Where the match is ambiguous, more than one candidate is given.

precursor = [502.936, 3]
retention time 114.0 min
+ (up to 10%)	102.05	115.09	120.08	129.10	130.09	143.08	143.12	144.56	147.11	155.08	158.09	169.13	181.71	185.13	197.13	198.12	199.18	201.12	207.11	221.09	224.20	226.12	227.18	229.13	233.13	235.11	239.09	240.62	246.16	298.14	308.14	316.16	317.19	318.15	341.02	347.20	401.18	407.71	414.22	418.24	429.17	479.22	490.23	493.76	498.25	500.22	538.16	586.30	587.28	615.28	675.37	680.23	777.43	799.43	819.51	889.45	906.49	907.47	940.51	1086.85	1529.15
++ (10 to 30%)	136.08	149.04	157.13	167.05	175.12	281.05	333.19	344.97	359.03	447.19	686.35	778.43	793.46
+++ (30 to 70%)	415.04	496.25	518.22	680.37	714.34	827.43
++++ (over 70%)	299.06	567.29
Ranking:
1. PGYEAPVLLAYSAR (0.99)
Elemental formula: C70H107N17O20
Share of listed intensity explained: 64%
Backbone bonds with an ion: 12 of 13
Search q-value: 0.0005
Order not fixed by the main ion series: P1-G2
Fragment ions:
mz,ion
102.05,immonium E
136.08,immonium Y
155.08,b2
157.13,LA-CO internal
158.09,y1-NH3
169.13,PV-CO internal
175.12,y1
185.13,LA internal
197.13,PV internal
199.18,LL-CO internal
207.11,AY-CO internal
227.18,LL internal
229.13,y2-NH3
235.11,AY internal
246.16,y2
298.14,EAP internal
316.16,y3-NH3
318.15,b3
333.19,y3
429.17,b4-H2O
447.19,b4
479.22,y4-NH3
490.23,a5
496.25,y4
500.22,b5-H2O
518.22,b5
567.29,y5
587.28,a6
615.28,b6
680.37,y6
686.35,a7
714.34,b7
793.46,y7
799.43,a8
827.43,b8
940.51,b9

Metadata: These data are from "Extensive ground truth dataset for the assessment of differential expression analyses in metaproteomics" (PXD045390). Enzyme used for proteolysis: trypsin. Instrument and fragmentation method: Orbitrap Exploris 480, HCD.